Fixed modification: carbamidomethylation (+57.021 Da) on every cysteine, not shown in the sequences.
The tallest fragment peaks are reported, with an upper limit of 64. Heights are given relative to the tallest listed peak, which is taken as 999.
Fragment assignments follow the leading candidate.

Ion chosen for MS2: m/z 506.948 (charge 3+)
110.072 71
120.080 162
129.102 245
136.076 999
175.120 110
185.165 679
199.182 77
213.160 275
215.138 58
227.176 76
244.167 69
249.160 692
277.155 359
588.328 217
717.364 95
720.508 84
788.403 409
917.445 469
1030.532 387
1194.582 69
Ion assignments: 110.072 (Imm-H), 136.076 (Imm-Y), 175.120 (y1), 185.165 (a2), 199.182 (int(LL-CO)), 213.160 (b2), 227.176 (int(LL)), 249.160 (int(LY-CO)), 277.155 (int(LY)), 588.328 (y4), 717.364 (y5), 788.403 (y6), 917.445 (y7), 1030.532 (y8)
Plausible peptides:
- VLLYLEAEHYLR	confident
Formula: C72H111N17O19 | Calculated mass: 1517.8242 Da | Share of listed intensity explained: 88% | Bond coverage: 7 of 11 | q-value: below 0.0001 | From protein: Glycosyltransferase (IGS65_000790, A0AAX1K2N6) | Organism: Streptococcus mutans | Observed mass: 1517.822 Da

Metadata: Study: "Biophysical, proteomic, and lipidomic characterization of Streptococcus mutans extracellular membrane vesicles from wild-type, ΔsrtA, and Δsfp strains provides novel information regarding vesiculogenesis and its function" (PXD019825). The sample comes from Streptococcus mutans serotype C. Sample details: material: cytoplasmic membrane; medium: Terleckyj defined medium; genotype: sfp deletion. Protease used: trypsin. Data acquired on Q Exactive HF.